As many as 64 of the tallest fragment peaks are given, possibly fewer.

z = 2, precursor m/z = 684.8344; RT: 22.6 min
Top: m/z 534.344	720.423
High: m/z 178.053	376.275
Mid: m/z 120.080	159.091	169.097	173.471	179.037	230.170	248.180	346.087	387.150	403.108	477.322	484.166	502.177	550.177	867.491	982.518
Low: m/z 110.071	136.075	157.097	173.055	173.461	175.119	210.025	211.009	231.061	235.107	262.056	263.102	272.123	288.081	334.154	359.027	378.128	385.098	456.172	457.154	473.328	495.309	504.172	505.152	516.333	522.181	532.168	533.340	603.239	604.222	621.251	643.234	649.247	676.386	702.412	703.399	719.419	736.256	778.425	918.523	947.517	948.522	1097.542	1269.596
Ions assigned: y1 +K(+229.16) at 376.28, y2 +T at 477.32, y3 +G at 534.34, y4 +W at 720.42, y5 +F at 867.49, y6 +D at 982.52, y7 +D at 1097.54, y9 +GD at 1269.60, b2 +VG at 157.10, b3 +D at 272.12, b4 +D at 387.15, b5 +D at 502.18, b6 +F at 649.25, y3-H2O at 516.33, y4-H2O at 702.41, y4-NH3 at 703.40, b5-H2O at 484.17, a6 at 621.25, int GD at 173.06, int DD at 231.06, int DF-CO at 235.11, int DF at 263.10, int GDD at 288.08, int FW at 334.15, int DDD at 346.09, int DDF at 378.13, int GDDD at 403.11, imm. F at 120.08, imm. W at 159.09, tag ion at 230.17
Leading candidate: VGDDDFWGTK(+229.16) (99%)
PTMs: a TMT 6/10/11-plex tag on K10
Calculated monoisotopic mass: 1367.6560 Da
Precursor mass error: -1.3 ppm
Intensity explained: 72%
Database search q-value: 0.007
From protein: lytic cellulose monooxygenase (C4-dehydrogenating) (CTHT_0022130, G0S408)
Protein positions: 137-146
Taxon: Chaetomium thermophilum
Measured neutral mass: 1367.654 Da
Order not shown by the fragments: none

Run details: Biological source: Thermochaetoides thermophila. Sample conditions: strain: CGMCC 3.17990; material: mycelium; medium: CCM medium; time: 3 days growth; temperature: 30, 50 and 55 °C mixed in one TMT set; fraction: 1. The proteins were cleaved with trypsin. Instrument and fragmentation method: Q Exactive Plus, HCD.